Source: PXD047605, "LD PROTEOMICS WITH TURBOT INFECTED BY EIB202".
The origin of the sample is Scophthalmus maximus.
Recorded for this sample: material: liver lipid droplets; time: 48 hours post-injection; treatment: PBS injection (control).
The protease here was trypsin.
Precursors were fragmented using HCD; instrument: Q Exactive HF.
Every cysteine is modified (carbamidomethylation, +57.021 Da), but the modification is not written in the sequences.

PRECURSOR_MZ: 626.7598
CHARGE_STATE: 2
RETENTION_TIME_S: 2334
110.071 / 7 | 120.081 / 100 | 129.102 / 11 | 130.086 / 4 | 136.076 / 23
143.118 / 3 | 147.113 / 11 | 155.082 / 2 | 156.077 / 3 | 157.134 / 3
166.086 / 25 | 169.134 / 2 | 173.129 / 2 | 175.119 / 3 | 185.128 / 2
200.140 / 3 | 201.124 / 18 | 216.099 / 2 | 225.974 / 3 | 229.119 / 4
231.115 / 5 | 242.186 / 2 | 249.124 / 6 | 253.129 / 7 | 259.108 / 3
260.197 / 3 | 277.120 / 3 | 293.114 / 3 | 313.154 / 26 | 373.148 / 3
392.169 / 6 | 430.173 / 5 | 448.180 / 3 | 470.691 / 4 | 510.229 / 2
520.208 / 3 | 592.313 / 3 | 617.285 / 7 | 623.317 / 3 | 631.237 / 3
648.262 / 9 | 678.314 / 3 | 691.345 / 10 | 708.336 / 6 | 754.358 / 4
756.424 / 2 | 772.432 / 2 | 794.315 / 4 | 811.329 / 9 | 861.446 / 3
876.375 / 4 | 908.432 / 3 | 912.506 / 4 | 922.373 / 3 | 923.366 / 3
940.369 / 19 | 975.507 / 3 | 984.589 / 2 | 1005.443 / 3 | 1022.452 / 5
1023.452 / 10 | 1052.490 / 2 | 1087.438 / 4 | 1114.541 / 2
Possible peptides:
1) M(+15.99)DKEQYEFF | 0.95
Mods: oxidation on M1
Chemical formula: C57H77N11O19S
Precursor error: -5.4 ppm
Matched intensity: 54%
Measured neutral mass: 1251.505 Da
Specificity: one end was not made by the enzyme
Order not fixed by the main ion series: M1-E4
Peak labels: 120.081 -> immonium F; 136.076 -> immonium Y; 166.086 -> y1; 249.124 -> EF-CO internal; 259.108 -> EF-H2O internal; 277.120 -> EF internal; 293.114 -> YE internal; 313.154 -> y2; 373.148 -> b3-H2O; 470.691 -> b7++; 520.208 -> b4; 631.237 -> b5-NH3; 648.262 -> b5; 811.329 -> b6; 876.375 -> b7-CH4SO; 940.369 -> b7; 1087.438 -> b8